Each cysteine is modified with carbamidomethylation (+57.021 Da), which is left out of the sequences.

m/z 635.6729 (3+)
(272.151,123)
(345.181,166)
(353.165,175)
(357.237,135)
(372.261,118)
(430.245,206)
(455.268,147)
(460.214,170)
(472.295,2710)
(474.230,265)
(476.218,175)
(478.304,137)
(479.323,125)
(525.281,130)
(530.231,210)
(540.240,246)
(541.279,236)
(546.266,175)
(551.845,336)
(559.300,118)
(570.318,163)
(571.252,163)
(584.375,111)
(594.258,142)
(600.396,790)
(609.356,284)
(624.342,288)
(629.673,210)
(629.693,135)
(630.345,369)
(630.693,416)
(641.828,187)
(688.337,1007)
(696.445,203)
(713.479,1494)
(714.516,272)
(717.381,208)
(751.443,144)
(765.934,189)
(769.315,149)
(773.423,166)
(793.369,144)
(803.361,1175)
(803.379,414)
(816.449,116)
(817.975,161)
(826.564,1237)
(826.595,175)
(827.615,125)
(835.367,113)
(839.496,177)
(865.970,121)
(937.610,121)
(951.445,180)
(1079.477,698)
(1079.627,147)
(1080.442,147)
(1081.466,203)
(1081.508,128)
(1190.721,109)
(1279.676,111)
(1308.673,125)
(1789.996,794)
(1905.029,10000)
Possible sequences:
  DRTSIDDFEIIKPISR (0.99)
Modified residues: none | Molecular formula: C83H137N23O28 | Calculated monoisotopic mass: 1904.0003 Da | Precursor mass error: -1.8 ppm | Cleavages seen: 10 of 15 | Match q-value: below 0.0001 | Neutral mass: 1903.997 Da | Stretches of unproven order: R2-S4, I5-D6, P13-S15
Fragment ions:
* 472.295 = y4
* 600.396 = y5
* 713.479 = y6
* 357.237 = y6^2+
* 826.564 = y7
* 478.304 = y8^2+
* 551.845 = y9^2+
* 609.356 = y10^2+
* 1789.996 = y15
* 460.214 = b4
* 688.337 = b6
* 803.361 = b7
* 1079.477 = b9
* 540.240 = b9^2+
* 717.381 = b12^2+
* 865.970 = b15^2+
* 455.268 = y4-NH3
* 696.445 = y6-NH3
* 937.610 = y8-H2O
* 629.673 = p-H2O^3+
* 1905.029 = p

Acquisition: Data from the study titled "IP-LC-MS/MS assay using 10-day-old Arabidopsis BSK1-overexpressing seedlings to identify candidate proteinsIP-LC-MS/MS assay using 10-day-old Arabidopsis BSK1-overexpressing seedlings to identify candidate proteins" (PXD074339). The sample under study is from Arabidopsis thaliana. The sample: material: seedlings; time: 10 days; extract: anti-GFP immunoprecipitation. The proteins were cleaved with trypsin. The mass spectrometer used was timsTOF Pro, with CID as the fragmentation method.